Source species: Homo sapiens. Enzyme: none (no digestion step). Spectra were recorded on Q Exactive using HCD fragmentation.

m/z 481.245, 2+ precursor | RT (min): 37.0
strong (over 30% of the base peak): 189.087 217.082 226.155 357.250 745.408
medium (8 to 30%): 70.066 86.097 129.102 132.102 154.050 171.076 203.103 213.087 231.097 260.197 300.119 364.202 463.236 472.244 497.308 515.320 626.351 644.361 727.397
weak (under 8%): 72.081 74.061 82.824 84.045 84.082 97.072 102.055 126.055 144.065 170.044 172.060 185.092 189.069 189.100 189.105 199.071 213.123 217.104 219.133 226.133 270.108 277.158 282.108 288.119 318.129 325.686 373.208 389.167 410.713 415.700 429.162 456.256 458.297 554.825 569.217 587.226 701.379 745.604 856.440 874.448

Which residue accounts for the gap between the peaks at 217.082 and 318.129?
Between the peaks lies a gap of 101.047, matching threonine (T), for which the residue mass is 101.048.

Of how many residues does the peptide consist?
The peptide is 9 residues long.

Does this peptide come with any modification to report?
None to report.

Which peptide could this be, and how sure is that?
* SETEGTPKL (0.99)

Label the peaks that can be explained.
70.066	immonium P
74.061	immonium T
84.045	immonium E-H2O
84.082	immonium K-NH3
86.097	immonium L/I
102.055	immonium E
132.102	y1
189.087	a2
199.071	b2-H2O
203.103	internal ET-CO
213.087	internal ET-H2O
217.082	b2
226.155	internal PK
231.097	internal ET
260.197	y2
270.108	internal TEG-H2O
288.119	internal TEG
300.119	b3-H2O
318.129	b3
357.250	y3
364.202	y7-H2O++
373.208	y7++
389.167	internal TEGT
415.700	b8++
429.162	b4-H2O
458.297	y4
472.244	p-H2O++
497.308	y5-H2O
515.320	y5
587.226	b6-H2O
626.351	y6-H2O
644.361	y6
727.397	y7-H2O
745.408	y7
856.440	y8-H2O
874.448	y8

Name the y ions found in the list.
y1, y2, y3, y4, y5, y6, y7 and y8.

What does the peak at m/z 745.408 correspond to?
m/z 745.408 represents y7, namely the last 7 residues (TEGTPKL), charge 1+.

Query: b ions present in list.
b2, b3 and b8.

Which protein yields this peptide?
INO80 complex subunit E (INO80E, Q8NBZ0), residues 79 to 87.